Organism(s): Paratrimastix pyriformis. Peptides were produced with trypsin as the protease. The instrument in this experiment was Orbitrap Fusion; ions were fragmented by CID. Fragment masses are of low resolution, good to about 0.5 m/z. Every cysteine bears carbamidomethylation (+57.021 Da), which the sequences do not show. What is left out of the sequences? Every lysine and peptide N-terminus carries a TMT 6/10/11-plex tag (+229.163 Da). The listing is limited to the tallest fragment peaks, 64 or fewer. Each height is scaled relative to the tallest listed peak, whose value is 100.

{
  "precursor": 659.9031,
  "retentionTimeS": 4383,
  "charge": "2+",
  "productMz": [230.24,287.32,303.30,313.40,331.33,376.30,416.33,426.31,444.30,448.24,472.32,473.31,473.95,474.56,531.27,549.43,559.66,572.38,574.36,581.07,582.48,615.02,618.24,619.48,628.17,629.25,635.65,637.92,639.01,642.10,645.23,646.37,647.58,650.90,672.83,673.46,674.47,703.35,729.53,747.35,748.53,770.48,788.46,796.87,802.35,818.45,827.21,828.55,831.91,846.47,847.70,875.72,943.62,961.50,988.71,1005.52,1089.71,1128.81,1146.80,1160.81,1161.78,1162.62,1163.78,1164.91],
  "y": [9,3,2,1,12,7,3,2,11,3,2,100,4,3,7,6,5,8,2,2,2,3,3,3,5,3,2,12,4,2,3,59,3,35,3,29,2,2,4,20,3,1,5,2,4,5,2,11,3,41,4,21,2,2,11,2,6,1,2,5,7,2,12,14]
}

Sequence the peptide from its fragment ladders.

Precursor (2+) at m/z 659.9031: neutral mass 1317.792 Da.

Reading the y ions from the C-terminus, with water plus a proton (19.018) as the start:
y1 376.30: +357.28 = K(+229.16)
y2 473.31: +97.01 = P
y3 572.38: +99.07 = V
y4 673.46: +101.08 = T
y5 788.46: +115.00 = D
y7 988.71: +200.25 = possibly A + E, or L/I + S, or T + V (order not shown)
Subtract the last y ion from the whole peptide (MH+): 330.09 = T with the terminal +229.16

We read the b series from the N-terminus, starting from a proton (1.007):
b1 331.33: +330.32 = T with the terminal +229.16
b2 444.30: +112.97 = L/I
b3 531.27: +86.97 = S
b4 646.37: +115.10 = D
b5 747.35: +100.98 = T
b6 846.47: +99.12 = V
b7 943.62: +97.15 = P
Remaining mass between the last b ion and MH+ - H2O: 357.17 = K(+229.16)

Match: TISDTVPK, calculated mass 1317.791 Da. The ladders do not distinguish L from I.

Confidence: high, 99%
What each peak is: y1+ at 376.30 | y2+ at 473.31 | y3+ at 572.38 | y4+ at 673.46 | y5+ at 788.46 | y7+ at 988.71 | b1+ at 331.33 | b2+ at 444.30 | b3+ at 531.27 | b4+ at 646.37 | b5+ at 747.35 | b6+ at 846.47 | b7+ at 943.62 | y5-H2O+ at 770.48 | b2-H2O+ at 426.31 | b5-H2O+ at 729.53 | b6-H2O+ at 828.55 | a1+ at 303.30 | a2+ at 416.33 | a6+ at 818.45 | p-H2O++ at 650.90 | y4+ iso1 at 674.47 | b5+ iso1 at 748.53